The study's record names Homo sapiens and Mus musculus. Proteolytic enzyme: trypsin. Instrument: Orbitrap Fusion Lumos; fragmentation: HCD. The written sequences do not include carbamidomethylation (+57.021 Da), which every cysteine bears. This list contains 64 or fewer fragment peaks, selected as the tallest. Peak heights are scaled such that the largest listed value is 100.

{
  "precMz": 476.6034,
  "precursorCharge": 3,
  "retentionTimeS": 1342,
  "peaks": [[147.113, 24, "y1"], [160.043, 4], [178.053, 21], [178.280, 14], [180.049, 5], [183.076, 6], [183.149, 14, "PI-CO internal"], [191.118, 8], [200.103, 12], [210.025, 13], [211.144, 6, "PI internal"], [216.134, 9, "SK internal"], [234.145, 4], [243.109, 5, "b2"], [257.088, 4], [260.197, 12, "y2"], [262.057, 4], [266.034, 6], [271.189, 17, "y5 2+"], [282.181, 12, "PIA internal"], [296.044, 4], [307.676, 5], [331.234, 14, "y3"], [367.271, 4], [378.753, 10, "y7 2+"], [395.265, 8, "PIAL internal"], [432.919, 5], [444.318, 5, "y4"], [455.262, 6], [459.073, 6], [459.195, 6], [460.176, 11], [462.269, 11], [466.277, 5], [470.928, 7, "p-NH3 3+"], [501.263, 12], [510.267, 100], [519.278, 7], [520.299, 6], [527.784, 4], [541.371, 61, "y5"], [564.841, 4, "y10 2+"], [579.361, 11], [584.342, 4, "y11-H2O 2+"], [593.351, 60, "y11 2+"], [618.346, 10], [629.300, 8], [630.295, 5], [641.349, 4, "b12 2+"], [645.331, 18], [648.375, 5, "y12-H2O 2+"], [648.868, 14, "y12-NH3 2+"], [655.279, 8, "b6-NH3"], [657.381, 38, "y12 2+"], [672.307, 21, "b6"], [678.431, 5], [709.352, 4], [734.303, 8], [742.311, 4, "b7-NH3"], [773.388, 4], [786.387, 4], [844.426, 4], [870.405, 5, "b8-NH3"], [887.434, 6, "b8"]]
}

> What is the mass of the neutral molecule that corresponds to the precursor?
By the relation M = (m/z − 1.00728) × 3, M is 1426.788 Da.

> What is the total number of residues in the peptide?
It has 13 residues.

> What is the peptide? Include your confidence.
(+43.01)-AQGTRDSKPIALK
ID confidence: 85%

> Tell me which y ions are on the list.
y1, y2, y3, y4, y5, y7, y10, y11 and y12.

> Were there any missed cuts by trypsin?
Yes, 1: after R5.

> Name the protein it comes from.
Cyclin-dependent kinase 12 (CDK12, Q9NYV4, Homo sapiens), residues 497 to 509.